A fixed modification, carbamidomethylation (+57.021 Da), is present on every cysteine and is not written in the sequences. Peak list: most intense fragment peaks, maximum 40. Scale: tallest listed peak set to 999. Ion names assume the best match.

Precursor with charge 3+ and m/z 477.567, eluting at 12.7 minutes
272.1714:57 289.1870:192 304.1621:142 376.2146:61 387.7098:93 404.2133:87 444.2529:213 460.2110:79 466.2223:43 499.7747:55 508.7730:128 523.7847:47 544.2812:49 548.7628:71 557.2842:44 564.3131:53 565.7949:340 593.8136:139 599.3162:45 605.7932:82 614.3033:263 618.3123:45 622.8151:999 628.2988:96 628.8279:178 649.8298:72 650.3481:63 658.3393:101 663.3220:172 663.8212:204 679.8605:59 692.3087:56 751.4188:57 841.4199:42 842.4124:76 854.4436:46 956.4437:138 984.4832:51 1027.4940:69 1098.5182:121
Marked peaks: 289.1870: y3+ +AAK; 404.2133: y4+ +D; 618.3123: y6+ +VD; 387.7098: y7++ +R; 444.2529: y8++ +L; 508.7730: y9++ +E; 565.7949: y10++ +N; 622.8151: y11++ +N; 658.3393: y12++ +A; 1027.4940: b9+; 499.7747: y9-H2O++; 557.2842: y10-NH3++; 614.3033: y11-NH3++; 649.8298: y12-NH3++
Shortlist: {"DANNELRVDDAAK": "99%"}
Chemical formula: C57H95N19O24
Monoisotopic mass: 1429.6797 Da
Intensity explained: 55%
Organism: Myxococcus xanthus

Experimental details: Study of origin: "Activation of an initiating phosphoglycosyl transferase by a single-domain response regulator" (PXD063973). Species of origin: Myxococcus xanthus DK 1622. Conditions of this sample: strain: DK1622 background; material: cells. The digestion used trypsin. Setup: Orbitrap Exploris 480, HCD.